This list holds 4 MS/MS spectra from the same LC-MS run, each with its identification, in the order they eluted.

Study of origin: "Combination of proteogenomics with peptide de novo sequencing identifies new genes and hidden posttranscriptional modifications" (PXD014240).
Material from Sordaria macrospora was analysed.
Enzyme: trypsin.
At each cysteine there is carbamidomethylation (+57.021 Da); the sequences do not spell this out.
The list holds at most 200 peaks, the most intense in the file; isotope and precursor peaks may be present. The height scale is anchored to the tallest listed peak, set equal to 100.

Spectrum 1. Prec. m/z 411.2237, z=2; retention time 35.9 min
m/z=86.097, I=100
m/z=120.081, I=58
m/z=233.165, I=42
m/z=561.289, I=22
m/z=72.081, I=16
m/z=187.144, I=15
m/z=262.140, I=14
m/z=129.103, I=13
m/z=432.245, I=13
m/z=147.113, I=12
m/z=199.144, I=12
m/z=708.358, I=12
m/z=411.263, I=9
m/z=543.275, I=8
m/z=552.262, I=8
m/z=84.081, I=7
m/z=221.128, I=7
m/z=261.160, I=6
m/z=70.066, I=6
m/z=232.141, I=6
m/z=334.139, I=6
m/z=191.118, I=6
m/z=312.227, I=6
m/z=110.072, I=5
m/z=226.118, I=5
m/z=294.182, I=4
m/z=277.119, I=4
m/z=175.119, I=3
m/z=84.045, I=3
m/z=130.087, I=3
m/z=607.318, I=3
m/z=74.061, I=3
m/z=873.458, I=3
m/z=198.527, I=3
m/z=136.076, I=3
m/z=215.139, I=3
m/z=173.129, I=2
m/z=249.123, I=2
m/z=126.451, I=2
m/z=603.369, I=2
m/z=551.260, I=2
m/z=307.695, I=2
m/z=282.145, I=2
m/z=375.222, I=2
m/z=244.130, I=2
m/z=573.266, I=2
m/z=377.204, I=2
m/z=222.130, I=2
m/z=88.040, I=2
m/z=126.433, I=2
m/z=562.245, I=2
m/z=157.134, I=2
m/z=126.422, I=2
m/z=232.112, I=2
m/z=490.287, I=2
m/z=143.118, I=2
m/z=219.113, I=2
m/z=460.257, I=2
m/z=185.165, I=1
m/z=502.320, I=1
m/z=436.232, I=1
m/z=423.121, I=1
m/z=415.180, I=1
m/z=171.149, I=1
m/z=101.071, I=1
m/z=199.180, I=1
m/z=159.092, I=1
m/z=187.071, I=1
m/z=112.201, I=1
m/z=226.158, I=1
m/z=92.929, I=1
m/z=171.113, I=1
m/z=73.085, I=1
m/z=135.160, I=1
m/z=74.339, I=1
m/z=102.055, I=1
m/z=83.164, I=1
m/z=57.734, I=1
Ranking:
1) LFEGLDK (confident, 99%)
Formula: C38H60N8O12 | Calculated monoisotopic mass: 820.4331 Da | Mass error: -0.3 ppm | Share of listed intensity explained: 66%
Explained peaks: 147.11 y1+, 262.14 y2+, 375.22 y3+, 432.25 y4+, 561.29 y5+, 708.36 y6+, 261.16 b2+, 129.10 y1-H2O+, 130.09 y1-NH3+, 244.13 y2-H2O+, 543.28 y5-H2O+, 233.17 a2+, 143.12 int. GL-CO, 171.11 int. GL, 187.07 int. EG, 249.12 int. FE-CO, 277.12 int. FE, 334.14 int. FEG, 415.18 int. EGLD, 84.05 imm E-H2O, 84.08 imm K-NH3, 86.10 imm L/I, 88.04 imm D, 102.06 imm E, 120.08 imm F

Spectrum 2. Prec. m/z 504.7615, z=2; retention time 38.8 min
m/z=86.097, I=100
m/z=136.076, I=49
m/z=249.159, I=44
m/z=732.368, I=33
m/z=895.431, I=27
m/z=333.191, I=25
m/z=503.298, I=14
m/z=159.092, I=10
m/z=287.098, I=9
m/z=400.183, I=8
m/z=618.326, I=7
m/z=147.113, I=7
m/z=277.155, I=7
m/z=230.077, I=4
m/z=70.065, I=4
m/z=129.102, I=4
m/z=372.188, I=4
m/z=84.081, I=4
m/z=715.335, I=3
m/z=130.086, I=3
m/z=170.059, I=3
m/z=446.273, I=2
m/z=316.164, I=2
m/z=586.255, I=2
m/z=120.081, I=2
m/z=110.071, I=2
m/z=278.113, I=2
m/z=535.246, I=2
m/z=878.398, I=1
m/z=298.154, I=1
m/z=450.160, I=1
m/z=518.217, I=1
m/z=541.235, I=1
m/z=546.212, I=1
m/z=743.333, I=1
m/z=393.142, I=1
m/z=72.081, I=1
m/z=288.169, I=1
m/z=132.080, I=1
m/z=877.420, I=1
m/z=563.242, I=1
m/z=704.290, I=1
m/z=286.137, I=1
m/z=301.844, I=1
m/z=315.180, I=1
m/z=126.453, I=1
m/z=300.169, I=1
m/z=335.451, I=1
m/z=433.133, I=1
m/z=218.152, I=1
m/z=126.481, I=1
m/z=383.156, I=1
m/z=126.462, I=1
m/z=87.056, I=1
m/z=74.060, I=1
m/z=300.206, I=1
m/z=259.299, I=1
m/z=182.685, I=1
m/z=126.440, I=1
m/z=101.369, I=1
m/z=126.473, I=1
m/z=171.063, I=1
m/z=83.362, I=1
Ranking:
1) IYNDGLWK (confident, 99%)
Formula: C48H69N11O13 | Calculated monoisotopic mass: 1007.5076 Da | Mass error: +0.8 ppm | Share of listed intensity explained: 88%
Explained peaks: 147.11 y1+, 333.19 y2+, 446.27 y3+, 618.33 y5+, 732.37 y6+, 895.43 y7+, 277.16 b2+, 563.24 b5+, 129.10 y1-H2O+, 130.09 y1-NH3+, 315.18 y2-H2O+, 316.16 y2-NH3+, 715.34 y6-NH3+, 877.42 y7-H2O+, 878.40 y7-NH3+, 249.16 a2+, 230.08 int. ND, 278.11 int. YN, 287.10 int. NDG, 300.17 int. LW, 393.14 int. YND, 400.18 int. NDGL, 450.16 int. YNDG, 84.08 imm K-NH3, 86.10 imm L/I, 87.06 imm N, 136.08 imm Y, 159.09 imm W

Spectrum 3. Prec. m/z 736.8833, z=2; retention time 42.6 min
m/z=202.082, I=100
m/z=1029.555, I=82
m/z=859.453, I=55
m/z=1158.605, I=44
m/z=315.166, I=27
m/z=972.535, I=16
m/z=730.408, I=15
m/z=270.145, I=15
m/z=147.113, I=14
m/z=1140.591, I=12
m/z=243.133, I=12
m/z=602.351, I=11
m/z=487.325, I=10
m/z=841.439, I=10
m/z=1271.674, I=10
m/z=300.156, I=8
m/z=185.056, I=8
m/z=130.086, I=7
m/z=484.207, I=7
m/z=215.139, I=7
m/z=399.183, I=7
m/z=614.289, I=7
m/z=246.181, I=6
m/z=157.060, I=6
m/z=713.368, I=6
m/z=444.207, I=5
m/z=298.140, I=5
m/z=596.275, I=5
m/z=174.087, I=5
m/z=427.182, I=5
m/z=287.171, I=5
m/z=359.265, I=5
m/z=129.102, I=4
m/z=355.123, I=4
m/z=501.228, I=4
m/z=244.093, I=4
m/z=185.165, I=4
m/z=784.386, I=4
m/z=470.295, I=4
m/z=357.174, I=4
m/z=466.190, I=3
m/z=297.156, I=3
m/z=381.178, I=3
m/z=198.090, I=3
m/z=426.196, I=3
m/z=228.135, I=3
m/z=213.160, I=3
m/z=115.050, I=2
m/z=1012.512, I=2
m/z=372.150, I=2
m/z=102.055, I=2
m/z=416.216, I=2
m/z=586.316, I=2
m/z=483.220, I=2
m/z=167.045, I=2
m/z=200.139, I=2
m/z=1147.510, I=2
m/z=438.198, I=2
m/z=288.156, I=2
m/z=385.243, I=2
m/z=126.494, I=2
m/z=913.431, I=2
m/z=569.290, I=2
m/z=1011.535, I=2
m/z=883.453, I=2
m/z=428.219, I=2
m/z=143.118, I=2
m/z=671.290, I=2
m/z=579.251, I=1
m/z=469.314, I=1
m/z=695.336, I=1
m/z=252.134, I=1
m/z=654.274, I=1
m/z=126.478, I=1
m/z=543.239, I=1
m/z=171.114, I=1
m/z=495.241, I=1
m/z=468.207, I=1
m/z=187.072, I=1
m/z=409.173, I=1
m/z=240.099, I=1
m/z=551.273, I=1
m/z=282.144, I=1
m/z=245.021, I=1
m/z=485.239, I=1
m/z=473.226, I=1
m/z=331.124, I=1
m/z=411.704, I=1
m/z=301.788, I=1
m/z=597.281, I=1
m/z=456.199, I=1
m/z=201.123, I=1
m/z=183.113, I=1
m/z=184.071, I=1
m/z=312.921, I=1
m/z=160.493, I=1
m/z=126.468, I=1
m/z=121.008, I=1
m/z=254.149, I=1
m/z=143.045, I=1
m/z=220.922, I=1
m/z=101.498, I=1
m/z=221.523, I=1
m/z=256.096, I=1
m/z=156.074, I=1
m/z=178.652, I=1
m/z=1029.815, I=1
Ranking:
1) SNLEGIEQDQLVK (confident, 99%)
Formula: C62H105N17O24 | Calculated monoisotopic mass: 1471.7518 Da | Mass error: +0.1 ppm | Share of listed intensity explained: 81%
Explained peaks: 147.11 y1+, 246.18 y2+, 359.27 y3+, 487.33 y4+, 602.35 y5+, 730.41 y6+, 859.45 y7+, 972.54 y8+, 1029.56 y9+, 1158.61 y10+, 1271.67 y11+, 202.08 b2+, 315.17 b3+, 444.21 b4+, 501.23 b5+, 129.10 y1-H2O+, 130.09 y1-NH3+, 469.31 y4-H2O+, 470.30 y4-NH3+, 841.44 y7-H2O+, 1140.59 y10-H2O+, 184.07 b2-H2O+, 185.06 b2-NH3+, 297.16 b3-H2O+, 298.14 b3-NH3+, 426.20 b4-H2O+, 427.18 b4-NH3+, 483.22 b5-H2O+, 484.21 b5-NH3+, 174.09 a2+, 287.17 a3+, 416.22 a4+, 143.12 int. GI-CO, 171.11 int. GI, 185.17 int. LV-CO, 187.07 int. EG, 200.14 int. NL-CO, 213.16 int. LV, 215.14 int. LE-CO, 228.14 int. NL, 243.13 int. LE, 244.09 int. QD, 282.14 int. LEG-H2O, 300.16 int. LEG, 357.17 int. NLE, 372.15 int. QDQ, 102.06 imm E

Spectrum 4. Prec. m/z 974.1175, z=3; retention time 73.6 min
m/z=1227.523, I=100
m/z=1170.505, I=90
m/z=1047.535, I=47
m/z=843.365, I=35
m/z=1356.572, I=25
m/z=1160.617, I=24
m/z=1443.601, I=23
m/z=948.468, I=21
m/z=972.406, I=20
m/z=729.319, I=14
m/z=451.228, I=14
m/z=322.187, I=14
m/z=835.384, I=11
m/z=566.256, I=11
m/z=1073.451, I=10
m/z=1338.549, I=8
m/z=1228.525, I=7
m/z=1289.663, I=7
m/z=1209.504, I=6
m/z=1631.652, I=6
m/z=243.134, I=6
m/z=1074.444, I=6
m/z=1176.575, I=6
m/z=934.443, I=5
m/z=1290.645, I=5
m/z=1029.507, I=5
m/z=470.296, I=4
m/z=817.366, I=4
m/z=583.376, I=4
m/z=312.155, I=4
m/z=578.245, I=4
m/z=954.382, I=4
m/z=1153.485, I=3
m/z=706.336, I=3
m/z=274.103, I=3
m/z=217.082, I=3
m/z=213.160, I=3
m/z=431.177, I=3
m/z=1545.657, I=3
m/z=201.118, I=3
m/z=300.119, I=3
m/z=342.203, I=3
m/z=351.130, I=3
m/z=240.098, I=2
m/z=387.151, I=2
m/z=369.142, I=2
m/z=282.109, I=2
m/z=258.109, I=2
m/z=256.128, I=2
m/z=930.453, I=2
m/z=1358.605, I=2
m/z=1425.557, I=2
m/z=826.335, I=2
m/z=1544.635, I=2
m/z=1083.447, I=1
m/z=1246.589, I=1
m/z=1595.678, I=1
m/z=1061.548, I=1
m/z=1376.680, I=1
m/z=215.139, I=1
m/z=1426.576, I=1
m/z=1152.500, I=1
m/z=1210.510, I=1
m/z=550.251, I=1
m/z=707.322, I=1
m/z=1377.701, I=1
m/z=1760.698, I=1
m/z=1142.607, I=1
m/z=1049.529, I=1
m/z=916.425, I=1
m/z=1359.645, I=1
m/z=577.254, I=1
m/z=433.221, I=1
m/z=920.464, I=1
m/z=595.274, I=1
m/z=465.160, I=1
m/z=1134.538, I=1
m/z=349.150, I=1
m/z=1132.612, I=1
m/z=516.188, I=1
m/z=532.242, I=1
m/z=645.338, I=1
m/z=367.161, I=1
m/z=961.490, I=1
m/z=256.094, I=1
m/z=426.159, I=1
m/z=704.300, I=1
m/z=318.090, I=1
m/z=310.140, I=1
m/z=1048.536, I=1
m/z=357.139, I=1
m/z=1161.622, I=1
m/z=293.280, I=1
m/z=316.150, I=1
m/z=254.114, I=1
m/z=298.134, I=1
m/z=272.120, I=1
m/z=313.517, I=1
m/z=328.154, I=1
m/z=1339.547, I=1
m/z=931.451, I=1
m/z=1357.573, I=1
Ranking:
1) LSDDFKEIVIESTSEGPTENYDEFR (confident, 99%)
Formula: C127H190N30O49 | Calculated monoisotopic mass: 2919.3298 Da | Mass error: +0.3 ppm | Share of listed intensity explained: 84%
Explained peaks: 322.19 y2+, 451.23 y3+, 566.26 y4+, 729.32 y5+, 843.37 y6+, 972.41 y7+, 1073.45 y8+, 1170.51 y9+, 1227.52 y10+, 1356.57 y11+, 1443.60 y12+, 1544.64 y13+, 316.15 b3+, 431.18 b4+, 578.25 b5+, 706.34 b6+, 835.38 b7+, 948.47 b8+, 1047.54 b9+, 1160.62 b10+, 1289.66 b11+, 645.34 b11++, 1376.68 b12+, 433.22 y3-H2O+, 826.34 y6-NH3+, 1152.50 y9-H2O+, 1153.49 y9-NH3+, 1209.50 y10-H2O+, 1338.55 y11-H2O+, 817.37 b7-H2O+, 930.45 b8-H2O+, 1142.61 b10-H2O+, 550.25 a5+, 213.16 int. IV, 215.14 int. EI-CO, 217.08 int. ES, 243.13 int. EI, 256.09 int. SEG-H2O, 256.13 int. GPT, 274.10 int. SEG, 342.20 int. EIV, 465.16 int. SDDF, 470.30 int. KEIV, 931.45 b8-H2O+ isotope, 1048.54 b9+ isotope, 1161.62 b10+ isotope, 1210.51 y10-H2O+ isotope, 1228.53 y10+ isotope, 1339.55 y11-H2O+ isotope, 1357.57 y11+ isotope